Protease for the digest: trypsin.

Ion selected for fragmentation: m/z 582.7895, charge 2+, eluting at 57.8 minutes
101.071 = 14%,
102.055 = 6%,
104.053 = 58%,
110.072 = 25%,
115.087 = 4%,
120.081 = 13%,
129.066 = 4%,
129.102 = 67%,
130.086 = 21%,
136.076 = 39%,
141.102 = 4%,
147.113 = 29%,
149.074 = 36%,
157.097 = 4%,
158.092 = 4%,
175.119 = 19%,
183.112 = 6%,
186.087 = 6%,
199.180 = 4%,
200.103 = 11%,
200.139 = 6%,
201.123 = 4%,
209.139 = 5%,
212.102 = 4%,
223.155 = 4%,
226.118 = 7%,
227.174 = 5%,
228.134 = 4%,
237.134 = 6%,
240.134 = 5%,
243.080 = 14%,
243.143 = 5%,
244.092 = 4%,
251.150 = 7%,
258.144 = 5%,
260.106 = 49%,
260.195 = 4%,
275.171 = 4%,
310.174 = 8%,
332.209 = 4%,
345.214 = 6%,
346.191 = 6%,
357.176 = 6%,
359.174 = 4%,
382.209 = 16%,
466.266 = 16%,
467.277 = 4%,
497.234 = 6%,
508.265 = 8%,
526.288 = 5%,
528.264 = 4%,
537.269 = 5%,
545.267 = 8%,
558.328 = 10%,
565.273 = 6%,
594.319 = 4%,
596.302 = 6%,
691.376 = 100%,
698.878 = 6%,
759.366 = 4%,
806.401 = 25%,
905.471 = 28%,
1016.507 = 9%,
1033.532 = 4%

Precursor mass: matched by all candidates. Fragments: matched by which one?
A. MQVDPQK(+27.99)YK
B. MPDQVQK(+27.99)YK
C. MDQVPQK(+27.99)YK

Answer: A
Totals of matched b and y ions: 11 for A, 5 for B and 7 for C.

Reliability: good, 90%
Explained peaks: 101.07 [Imm-Q], 104.05 [Imm-M], 129.10 [y1-18], 130.09 [y1-17], 136.08 [Imm-Y], 147.11 [y1], 200.14 [int. QV-28], 226.12 [int. PQ], 228.13 [int. QV], 243.08 [b2-17], 260.11 [b2], 310.17 [y2], 346.19 [y5^2+], 359.17 [b3], 382.21 [int. PQK(+27.99)], 466.27 [y3], 497.23 [int. DPQK(+27.99)], 508.27 [y8-18^2+], 594.32 [y4], 691.38 [y5], 806.40 [y6], 905.47 [y7], 1016.51 [y8-17], 1033.53 [y8]